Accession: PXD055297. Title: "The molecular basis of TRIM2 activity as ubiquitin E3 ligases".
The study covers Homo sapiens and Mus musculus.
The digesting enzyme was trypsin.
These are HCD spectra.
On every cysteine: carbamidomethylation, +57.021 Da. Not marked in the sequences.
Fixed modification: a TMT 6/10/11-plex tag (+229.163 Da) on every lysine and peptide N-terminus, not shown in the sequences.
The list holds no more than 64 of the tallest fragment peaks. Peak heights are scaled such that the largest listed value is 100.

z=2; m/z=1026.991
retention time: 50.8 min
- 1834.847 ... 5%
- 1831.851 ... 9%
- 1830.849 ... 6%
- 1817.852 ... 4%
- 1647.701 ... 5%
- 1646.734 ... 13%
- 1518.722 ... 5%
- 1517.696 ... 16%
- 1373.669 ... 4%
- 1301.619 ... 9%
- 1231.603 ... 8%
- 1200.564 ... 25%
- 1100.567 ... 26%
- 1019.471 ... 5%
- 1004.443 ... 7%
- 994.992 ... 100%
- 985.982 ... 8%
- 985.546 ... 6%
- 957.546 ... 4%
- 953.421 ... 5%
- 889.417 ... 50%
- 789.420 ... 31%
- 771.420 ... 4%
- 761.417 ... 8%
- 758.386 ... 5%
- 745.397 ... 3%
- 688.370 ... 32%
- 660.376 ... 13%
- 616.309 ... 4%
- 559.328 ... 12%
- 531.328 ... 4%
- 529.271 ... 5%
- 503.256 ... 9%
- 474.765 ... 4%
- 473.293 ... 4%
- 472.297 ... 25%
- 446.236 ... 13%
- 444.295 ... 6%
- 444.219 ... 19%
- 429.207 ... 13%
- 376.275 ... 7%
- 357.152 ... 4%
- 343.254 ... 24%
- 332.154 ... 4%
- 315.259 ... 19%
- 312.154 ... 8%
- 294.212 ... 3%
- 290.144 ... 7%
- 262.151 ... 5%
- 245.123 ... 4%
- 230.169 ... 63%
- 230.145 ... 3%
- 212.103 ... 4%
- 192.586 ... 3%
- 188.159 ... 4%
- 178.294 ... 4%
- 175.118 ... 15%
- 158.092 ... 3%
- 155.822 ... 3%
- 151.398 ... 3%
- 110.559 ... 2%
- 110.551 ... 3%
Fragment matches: 158.092 y1-NH3 | 175.118 y1 | 230.169 intact tag | 245.123 y2-NH3 | 262.151 y2 | 312.154 internal-PVD | 315.259 a1 | 332.154 y3-NH3 | 343.254 b1 | 429.207 y4-NH3 | 446.236 y4 | 472.297 b2 | 529.271 y5-CH4SO | 531.328 a3 | 559.328 b3 | 660.376 a4 | 688.370 b4 | 789.420 b5 | 889.417 y9-CH4SO | 953.421 y9 | 957.546 a7 | 985.546 b7 | 994.992 prec-CH4SO++ | 1004.443 y10-CH4SO | 1100.567 b8 | 1200.564 y12-CH4SO | 1231.603 b9 | 1301.619 y13-CH4SO | 1373.669 b11 | 1517.696 y15-CH4SO | 1646.734 y16-CH4SO
Best match: IESETPVDMAASM[Oxidation]PSSR (0.95)
PTMs: oxidation on M13
Molecular formula: C81[13C]4H142N21[15N]O32S2
Monoisotopic mass: 2051.9706 Da
Explained intensity: 78%
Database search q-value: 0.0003
Protein match: AF4/FMR2 family member 4 (Aff4, Q9ESC8)
Protein positions: 579-595
Order not fixed by the main ion series: P6-V7, S12-M13, P14-S15